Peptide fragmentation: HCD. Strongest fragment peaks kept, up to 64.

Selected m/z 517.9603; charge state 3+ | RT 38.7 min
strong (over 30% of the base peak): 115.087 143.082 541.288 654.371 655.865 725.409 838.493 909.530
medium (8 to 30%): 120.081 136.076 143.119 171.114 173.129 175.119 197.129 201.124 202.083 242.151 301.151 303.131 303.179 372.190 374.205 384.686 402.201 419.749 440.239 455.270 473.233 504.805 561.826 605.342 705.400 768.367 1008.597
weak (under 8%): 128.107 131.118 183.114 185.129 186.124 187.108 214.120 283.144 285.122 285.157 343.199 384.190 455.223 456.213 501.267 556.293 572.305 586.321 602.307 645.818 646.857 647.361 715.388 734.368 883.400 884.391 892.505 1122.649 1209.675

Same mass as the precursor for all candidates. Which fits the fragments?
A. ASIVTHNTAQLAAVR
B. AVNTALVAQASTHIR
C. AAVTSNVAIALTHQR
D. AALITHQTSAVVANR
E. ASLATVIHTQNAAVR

Pick C, AAVTSNVAIALTHQR.

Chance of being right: 0.99
Fragment matches:
115.087,a2
143.082,b2
143.119,internal AV-CO
171.114,internal AV
173.129,internal VT-CO
175.119,y1
183.114,internal VT-H2O
185.129,internal AI
186.124,internal NV-CO
201.124,internal VT
202.083,internal SN
214.120,internal NV
242.151,b3
285.122,internal TSN-H2O
285.157,internal NVA
301.151,internal SNV
303.131,internal TSN
303.179,y2
343.199,b4
372.190,internal SNVA
402.201,internal VTSN
419.749,y7++
440.239,y3
455.270,y8++
504.805,y9++
541.288,y4
561.826,y10++
605.342,y11++
646.857,y12-H2O++
647.361,y12-H2O++ iso1
654.371,y5
655.865,y12++
705.400,y13++
725.409,y6
838.493,y7
892.505,y8-NH3
909.530,y8
1008.597,y9
1122.649,y10
1209.675,y11